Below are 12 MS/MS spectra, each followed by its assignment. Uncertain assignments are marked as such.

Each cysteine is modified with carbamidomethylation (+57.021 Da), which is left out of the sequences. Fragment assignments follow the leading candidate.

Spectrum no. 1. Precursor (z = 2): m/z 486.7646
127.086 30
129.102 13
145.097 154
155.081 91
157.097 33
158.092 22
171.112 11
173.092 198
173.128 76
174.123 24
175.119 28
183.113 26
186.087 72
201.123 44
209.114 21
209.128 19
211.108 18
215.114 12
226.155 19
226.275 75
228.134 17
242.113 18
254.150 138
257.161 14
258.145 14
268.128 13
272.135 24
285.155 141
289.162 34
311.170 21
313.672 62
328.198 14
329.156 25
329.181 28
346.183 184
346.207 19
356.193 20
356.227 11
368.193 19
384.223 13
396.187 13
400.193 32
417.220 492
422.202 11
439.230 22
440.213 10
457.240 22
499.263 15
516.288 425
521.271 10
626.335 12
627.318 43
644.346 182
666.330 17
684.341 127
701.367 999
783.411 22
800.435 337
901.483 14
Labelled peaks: 175.119: y1 +R | 289.162: y3 +GG | 346.183: y4 +G | 417.220: y5 +A | 209.114: y5++ | 516.288: y6 +V | 644.346: y7 +Q | 701.367: y8 +G | 800.435: y9 +V | 901.483: y10 +T | 173.092: b2 +AT | 329.181: b4 +VG | 457.240: b5 +Q | 158.092: y1-NH3 | 215.114: y2-NH3 | 272.135: y3-NH3 | 329.156: y4-NH3 | 400.193: y5-NH3 | 499.263: y6-NH3 | 627.318: y7-NH3 | 684.341: y8-NH3 | 783.411: y9-NH3 | 155.081: b2-H2O | 254.150: b3-H2O | 311.170: b4-H2O | 439.230: b5-H2O | 440.213: b5-NH3 | 145.097: a2 | 129.102: internal VG-CO | 157.097: internal VG | 171.112: internal VA | 173.128: internal TV-CO | 183.113: internal TV-H2O | 186.087: internal GQ | 201.123: internal TV | 228.134: internal QV | 258.145: internal TVG | 285.155: internal VGQ | 356.193: internal GQVA | 384.223: internal VGQV
Putative peptide: ATVGQVAGGGR, confident
Matched intensity: 91%
Protein's organism: Chlamydomonas reinhardtii

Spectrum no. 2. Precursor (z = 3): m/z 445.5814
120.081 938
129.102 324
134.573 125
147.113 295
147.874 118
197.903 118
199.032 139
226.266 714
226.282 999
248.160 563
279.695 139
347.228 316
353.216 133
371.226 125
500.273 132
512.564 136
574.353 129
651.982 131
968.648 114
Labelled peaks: 147.113: y1 +K | 248.160: y2 +T | 347.228: y3 +V | 574.353: y5 +NL | 371.226: b3 +KLE | 500.273: b4 +E | 129.102: y1-H2O | 353.216: b3-H2O | 120.081: F immonium
Putative peptide: KLEEFNNLVTK, confident
Matched intensity: 52%
Protein's organism: Chlamydomonas reinhardtii

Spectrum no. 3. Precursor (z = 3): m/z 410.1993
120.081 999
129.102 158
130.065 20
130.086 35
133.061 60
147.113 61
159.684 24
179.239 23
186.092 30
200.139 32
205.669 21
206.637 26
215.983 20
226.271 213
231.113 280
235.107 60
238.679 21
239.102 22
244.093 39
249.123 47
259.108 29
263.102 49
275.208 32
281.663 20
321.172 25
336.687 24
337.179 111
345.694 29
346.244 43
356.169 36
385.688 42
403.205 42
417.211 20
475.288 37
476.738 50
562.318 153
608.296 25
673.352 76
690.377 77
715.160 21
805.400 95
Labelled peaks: 147.113: y1 +K | 275.208: y2 +K | 346.244: y3 +A | 475.288: y4 +E | 562.318: y5 +S | 281.663: y5++ | 690.377: y6 +Q | 345.694: y6++ | 805.400: y7 +D | 403.205: y7++ | 476.738: y8++ +F | 129.102: y1-H2O | 130.086: y1-NH3 | 673.352: y6-NH3 | 336.687: y6-H2O++ | 337.179: y6-NH3++ | 259.108: b2-H2O | 249.123: a2 | 200.139: internal AK | 235.107: internal FD-CO | 244.093: internal DQ | 263.102: internal FD | 120.081: F immonium
Putative peptide: EFFDQSEAKK, confident
Matched intensity: 71%
Protein's organism: Chlamydomonas reinhardtii

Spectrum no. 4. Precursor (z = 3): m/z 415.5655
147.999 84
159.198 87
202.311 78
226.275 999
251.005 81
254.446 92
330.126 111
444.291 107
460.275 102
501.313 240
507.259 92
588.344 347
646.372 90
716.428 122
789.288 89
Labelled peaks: 444.291: y4 | 501.313: y5 +G | 588.344: y6 +S | 330.126: b3 +AEE
Putative peptide: AEEITISGGLVR, probable
Matched intensity: 30%
Protein's organism: Chlamydomonas reinhardtii

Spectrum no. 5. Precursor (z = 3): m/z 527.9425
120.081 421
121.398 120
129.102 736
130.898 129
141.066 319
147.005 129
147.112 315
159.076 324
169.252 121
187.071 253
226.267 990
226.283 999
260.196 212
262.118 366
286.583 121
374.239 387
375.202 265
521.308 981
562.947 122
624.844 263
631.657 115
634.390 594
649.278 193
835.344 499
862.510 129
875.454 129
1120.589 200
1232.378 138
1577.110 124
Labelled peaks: 147.112: y1 +K | 260.196: y2 +L | 374.239: y3 +N | 521.308: y4 +F | 634.390: y5 +L | 1120.589: y9 | 624.844: y10++ +K | 187.071: b2 +AD | 835.344: b7 | 129.102: y1-H2O | 159.076: a2 | 262.118: internal FN | 375.202: internal LFN | 120.081: F immonium
Putative peptide: ADFKEEDLLFNLK, confident
Matched intensity: 60%
Protein's organism: Chlamydomonas reinhardtii

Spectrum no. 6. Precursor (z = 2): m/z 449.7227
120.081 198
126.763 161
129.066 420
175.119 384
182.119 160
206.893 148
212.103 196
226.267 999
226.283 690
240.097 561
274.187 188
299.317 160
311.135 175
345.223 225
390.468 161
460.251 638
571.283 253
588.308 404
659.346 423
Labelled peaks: 175.119: y1 +R | 274.187: y2 +V | 345.223: y3 +A | 460.251: y4 +D | 588.308: y5 +Q | 659.346: y6 +A | 240.097: b2 +(pyro)-QQ | 311.135: b3 +A | 571.283: y5-NH3 | 212.103: a2
Putative peptide: (pyro)-QQAQDAVR, confident
Matched intensity: 53%
Protein's organism: Chlamydomonas reinhardtii

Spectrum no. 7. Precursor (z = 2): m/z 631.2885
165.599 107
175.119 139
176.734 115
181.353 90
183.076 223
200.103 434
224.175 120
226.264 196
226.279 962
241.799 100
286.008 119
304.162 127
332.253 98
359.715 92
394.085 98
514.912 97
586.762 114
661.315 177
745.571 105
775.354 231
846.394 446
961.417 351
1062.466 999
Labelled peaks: 175.119: y1 +R | 304.162: y2 +E | 661.315: y5 +DEL | 775.354: y6 +N | 846.394: y7 +A | 961.417: y8 +D | 1062.466: y9 +T | 200.103: b2 +AQ | 586.762: y10-H2O++ | 183.076: b2-NH3
Putative peptide: AQTDANDELER, confident
Matched intensity: 58%
Protein's organism: Chlamydomonas reinhardtii

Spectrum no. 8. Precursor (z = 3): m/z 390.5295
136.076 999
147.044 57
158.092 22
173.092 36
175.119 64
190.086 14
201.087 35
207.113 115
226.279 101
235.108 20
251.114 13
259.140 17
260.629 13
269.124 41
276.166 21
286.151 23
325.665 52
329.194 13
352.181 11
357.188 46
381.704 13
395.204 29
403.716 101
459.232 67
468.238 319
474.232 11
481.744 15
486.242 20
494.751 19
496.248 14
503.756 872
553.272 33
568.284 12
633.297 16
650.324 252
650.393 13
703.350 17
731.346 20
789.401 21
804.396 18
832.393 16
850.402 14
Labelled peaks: 175.119: y1 +R | 276.166: y2 +T | 496.248: y4 +GY | 553.272: y5 +G | 650.324: y6 +P | 325.665: y6++ | 403.716: y7++ +R | 468.238: y8++ +E | 503.756: y9++ +A | 235.108: b2 +YA | 260.629: b4++ +ER | 731.346: b7 +PGG | 158.092: y1-NH3 | 259.140: y2-NH3 | 633.297: y6-NH3 | 789.401: y7-NH3 | 395.204: y7-NH3++ | 459.232: y8-H2O++ | 494.751: y9-H2O++ | 207.113: a2 | 703.350: a7 | 173.092: internal AE-CO | 201.087: internal AE | 286.151: internal ER | 357.188: internal AER | 136.076: Y immonium
Putative peptide: YAERPGGYTR, confident
Matched intensity: 90%
Protein's organism: Chlamydomonas reinhardtii

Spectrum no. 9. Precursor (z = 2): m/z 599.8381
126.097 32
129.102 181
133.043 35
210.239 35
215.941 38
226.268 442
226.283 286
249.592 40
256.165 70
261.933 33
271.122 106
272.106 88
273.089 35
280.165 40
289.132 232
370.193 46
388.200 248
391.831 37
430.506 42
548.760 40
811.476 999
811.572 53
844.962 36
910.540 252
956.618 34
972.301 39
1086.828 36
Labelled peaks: 811.476: y7 | 910.540: y8 +V | 289.132: b2 +CK | 388.200: b3 +V | 271.122: b2-H2O | 272.106: b2-NH3 | 370.193: b3-H2O | 133.043: a1
Putative peptide: CKVPVQQALR, possible

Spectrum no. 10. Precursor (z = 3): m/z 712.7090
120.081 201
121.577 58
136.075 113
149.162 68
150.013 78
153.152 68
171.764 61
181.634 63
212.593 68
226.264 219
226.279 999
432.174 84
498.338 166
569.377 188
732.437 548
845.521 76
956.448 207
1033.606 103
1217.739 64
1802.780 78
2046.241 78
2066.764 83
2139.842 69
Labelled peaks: 498.338: y4 | 569.377: y5 +A | 732.437: y6 +Y | 845.521: y7 +L | 1033.606: y9 +ST | 956.448: b9 | 120.081: F immonium | 136.075: Y immonium
Putative peptide: VPIVCTGNDFSTLYAPLIR, probable
Matched intensity: 43%

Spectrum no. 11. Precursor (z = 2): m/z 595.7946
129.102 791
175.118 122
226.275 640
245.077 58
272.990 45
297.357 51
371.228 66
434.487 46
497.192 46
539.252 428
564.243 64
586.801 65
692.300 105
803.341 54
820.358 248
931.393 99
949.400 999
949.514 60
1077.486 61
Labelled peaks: 175.118: y1 +R | 564.243: y4 +EME | 692.300: y5 +Q | 820.358: y6 +Q | 949.400: y7 +E | 1077.486: y8 +K | 539.252: y8++ | 371.228: b3 +IKE | 931.393: y7-H2O
Putative peptide: IKEQQEMER, confident
Matched intensity: 54%
Protein's organism: Chlamydomonas reinhardtii

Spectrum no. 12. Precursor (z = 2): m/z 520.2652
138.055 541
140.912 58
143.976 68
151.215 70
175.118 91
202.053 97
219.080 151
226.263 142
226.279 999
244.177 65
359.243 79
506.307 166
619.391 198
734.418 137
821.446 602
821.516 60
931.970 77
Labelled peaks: 175.118: y1 +R | 359.243: y3 +AL | 506.307: y4 +F | 619.391: y5 +L | 734.418: y6 +D | 821.446: y7 +S | 219.080: b2 +AM(ox)
Putative peptide: AM(ox)SDLFALR, confident
Matched intensity: 40%
Protein's organism: Chlamydomonas reinhardtii

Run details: Organisms in this study: Synechocystis sp. PCC 6803 and Chlamydomonas reinhardtii. The study identifies interaction partners of the chloroplast protein VIA1 and the thylakoid remodelling factor VIPP1, using FLAG and anti-VIPP1 co-immunoprecipitation with mass spectrometry in Chlamydomonas reinhardtii under standard and high light, in wild type and via1 backgrounds, with bead-only or untagged controls. A FLAG IP of a tagged VIA1 ortholog in Synechocystis sp. PCC 6803 tests conservation. Sample details: extract: co-immunoprecipitation eluate, in-gel trypsin digest. Peptides were produced with trypsin as the protease. The fragments were produced by HCD.